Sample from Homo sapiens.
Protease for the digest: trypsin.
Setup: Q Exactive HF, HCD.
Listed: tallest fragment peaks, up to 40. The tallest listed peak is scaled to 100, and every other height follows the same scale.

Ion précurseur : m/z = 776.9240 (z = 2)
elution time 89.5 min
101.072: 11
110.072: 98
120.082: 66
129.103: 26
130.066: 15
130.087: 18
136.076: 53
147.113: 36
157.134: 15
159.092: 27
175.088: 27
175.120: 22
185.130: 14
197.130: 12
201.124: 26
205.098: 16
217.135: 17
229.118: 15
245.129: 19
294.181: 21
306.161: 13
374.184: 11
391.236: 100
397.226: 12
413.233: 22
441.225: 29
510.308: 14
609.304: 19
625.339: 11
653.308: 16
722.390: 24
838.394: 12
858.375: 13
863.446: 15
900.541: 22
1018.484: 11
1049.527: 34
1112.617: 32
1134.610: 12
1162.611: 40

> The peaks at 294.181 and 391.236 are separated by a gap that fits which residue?
Here the gap is 97.055, a match for proline (P) with its residue mass of 97.053.

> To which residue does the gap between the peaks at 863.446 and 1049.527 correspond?
Gap 186.081: tryptophan (W), residue mass 186.079.

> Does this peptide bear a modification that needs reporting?
No.

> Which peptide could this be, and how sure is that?
GFVHPDPLWIPFK (very strong)

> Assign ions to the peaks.
147.11 [y1] | 294.18 [y2] | 391.24 [y3] | 900.54 [y7] | 1112.62 [y9] | 625.34 [y10++] | 205.10 [b2] | 441.23 [b4] | 653.31 [b6] | 863.45 [b8] | 1049.53 [b9] | 1162.61 [b10] | 129.10 [y1-H2O] | 130.09 [y1-NH3] | 413.23 [a4] | 1134.61 [a10] | 217.14 [int PF-CO] | 245.13 [int PF] | 397.23 [int PLW] | 510.31 [int PLWI] | 609.30 [int PDPLW] | 722.39 [int PDPLWI] | 110.07 [immonium H] | 120.08 [immonium F] | 159.09 [immonium W]